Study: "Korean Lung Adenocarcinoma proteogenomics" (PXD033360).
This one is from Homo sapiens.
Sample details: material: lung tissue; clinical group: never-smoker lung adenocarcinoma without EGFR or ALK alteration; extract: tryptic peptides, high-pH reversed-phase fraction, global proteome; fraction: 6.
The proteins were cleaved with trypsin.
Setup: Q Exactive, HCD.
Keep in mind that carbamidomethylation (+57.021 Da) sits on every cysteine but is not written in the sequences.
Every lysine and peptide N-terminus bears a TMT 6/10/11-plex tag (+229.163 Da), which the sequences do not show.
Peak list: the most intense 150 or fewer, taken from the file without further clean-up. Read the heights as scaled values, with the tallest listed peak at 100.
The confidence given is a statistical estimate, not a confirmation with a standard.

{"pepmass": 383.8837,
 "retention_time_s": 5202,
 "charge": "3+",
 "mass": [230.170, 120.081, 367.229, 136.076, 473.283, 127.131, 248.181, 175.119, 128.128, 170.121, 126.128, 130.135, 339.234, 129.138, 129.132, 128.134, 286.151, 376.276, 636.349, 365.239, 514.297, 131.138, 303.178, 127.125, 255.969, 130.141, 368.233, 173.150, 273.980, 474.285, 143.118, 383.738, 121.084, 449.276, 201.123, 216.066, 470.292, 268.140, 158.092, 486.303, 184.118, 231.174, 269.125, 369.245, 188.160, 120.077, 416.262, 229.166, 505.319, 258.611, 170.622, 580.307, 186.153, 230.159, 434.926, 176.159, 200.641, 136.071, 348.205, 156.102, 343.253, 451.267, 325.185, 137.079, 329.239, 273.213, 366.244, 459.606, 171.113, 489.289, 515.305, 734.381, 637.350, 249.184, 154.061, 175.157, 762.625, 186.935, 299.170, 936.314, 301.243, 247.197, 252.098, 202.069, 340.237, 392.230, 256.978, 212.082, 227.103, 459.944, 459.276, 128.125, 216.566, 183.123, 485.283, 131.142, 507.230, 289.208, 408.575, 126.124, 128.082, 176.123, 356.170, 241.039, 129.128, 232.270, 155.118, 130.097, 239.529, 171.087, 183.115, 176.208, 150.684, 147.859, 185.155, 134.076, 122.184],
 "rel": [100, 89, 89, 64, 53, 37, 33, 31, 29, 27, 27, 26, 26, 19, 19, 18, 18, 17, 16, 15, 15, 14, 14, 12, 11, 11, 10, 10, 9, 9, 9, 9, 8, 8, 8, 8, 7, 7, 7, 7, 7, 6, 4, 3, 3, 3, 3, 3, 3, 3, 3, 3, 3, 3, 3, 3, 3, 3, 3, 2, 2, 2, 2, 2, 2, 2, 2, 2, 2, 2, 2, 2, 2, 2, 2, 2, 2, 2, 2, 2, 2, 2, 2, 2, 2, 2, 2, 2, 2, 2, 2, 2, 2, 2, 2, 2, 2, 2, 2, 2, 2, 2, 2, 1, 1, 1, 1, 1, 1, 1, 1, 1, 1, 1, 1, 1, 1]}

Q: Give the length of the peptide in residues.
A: Number of residues: 7.

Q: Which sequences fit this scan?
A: HFYGIQR
Confidence in the match: very high, 99%

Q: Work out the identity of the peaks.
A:
m/z 175.119: y1
m/z 303.178: y2
m/z 416.262: y3
m/z 473.283: y4
m/z 636.349: y5
m/z 367.229: b1
m/z 184.118: b1^2+
m/z 514.297: b2
m/z 734.381: b4
m/z 158.092: y1-NH3
m/z 286.151: y2-NH3
m/z 339.234: a1
m/z 486.303: a2
m/z 143.118: GI-CO internal
m/z 171.113: GI internal
m/z 299.170: GIQ internal
m/z 120.081: immonium F
m/z 136.076: immonium Y
m/z 230.170: cleaved tag
m/z 126.124: reporter ion
m/z 126.128: reporter ion
m/z 127.125: reporter ion
m/z 127.131: reporter ion
m/z 128.125: reporter ion
m/z 128.128: reporter ion
m/z 128.134: reporter ion
m/z 129.128: reporter ion
m/z 129.132: reporter ion
m/z 129.138: reporter ion
m/z 130.135: reporter ion
m/z 130.141: reporter ion
m/z 131.138: reporter ion
m/z 131.142: reporter ion
m/z 121.084: immonium F iso1
m/z 137.079: immonium Y iso1
m/z 176.123: y1 iso1
m/z 231.174: cleaved tag iso1
m/z 340.237: a1 iso1
m/z 368.233: b1 iso1
m/z 474.285: y4 iso1
m/z 515.305: b2 iso1
m/z 637.350: y5 iso1

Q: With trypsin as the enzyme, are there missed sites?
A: None present.

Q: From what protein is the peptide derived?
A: Mitochondrial inner membrane protease subunit 1 (IMMP1L, Q96LU5), residues 59 to 65.

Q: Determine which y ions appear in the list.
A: y1, y2, y3, y4 and y5.